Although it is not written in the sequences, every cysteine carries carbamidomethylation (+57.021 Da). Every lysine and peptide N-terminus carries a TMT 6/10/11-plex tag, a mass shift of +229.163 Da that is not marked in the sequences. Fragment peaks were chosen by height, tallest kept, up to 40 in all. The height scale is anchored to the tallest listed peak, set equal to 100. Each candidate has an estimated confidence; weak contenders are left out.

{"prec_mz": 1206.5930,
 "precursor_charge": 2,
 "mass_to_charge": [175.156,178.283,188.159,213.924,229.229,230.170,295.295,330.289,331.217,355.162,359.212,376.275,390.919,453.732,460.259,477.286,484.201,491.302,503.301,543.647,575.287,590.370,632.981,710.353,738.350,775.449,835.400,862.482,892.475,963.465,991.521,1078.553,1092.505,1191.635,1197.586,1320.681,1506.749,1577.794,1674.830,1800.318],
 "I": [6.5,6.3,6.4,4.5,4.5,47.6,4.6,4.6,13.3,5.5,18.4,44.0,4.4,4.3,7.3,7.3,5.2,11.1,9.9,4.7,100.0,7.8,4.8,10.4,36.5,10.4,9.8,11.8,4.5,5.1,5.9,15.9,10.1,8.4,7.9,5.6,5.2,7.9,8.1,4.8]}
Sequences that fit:
1. ETDYPAGEELSESGQVDK [0.99]
PTMs: only the fixed ones | Elemental formula: C97[13C]8H164N22[15N]2O40 | Calculated monoisotopic mass: 2411.1746 Da | Intensity explained: 84% | Bond coverage: 16 of 17 | Taxon: Mus musculus | Order not fixed by the main ion series: G14-Q15
Assigned peaks: intact tag 230.170; a1+ 331.217; int PAGE 355.162; b1+ 359.212; y1+ 376.275; b2+ 460.259; int PAGEE 484.201; y2+ 491.302; b3+ 575.287; y3+ 590.370; a4+ 710.353; b4+ 738.350; y5+ 775.449; b5+ 835.400; y6+ 862.482; b7+ 963.465; y7+ 991.521; y8+ 1078.553; b8+ 1092.505; y9+ 1191.635; precursor-H2O++ 1197.586; y10+ 1320.681; y12+ 1506.749; y13+ 1577.794; y14+ 1674.830

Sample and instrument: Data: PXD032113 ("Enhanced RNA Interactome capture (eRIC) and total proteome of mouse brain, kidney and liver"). The sample was taken from Mus musculus. Sample conditions: strain: C57BL/6J; genotype: wild type. Digest: trypsin. Tandem mass spectra were obtained on Orbitrap Fusion Lumos.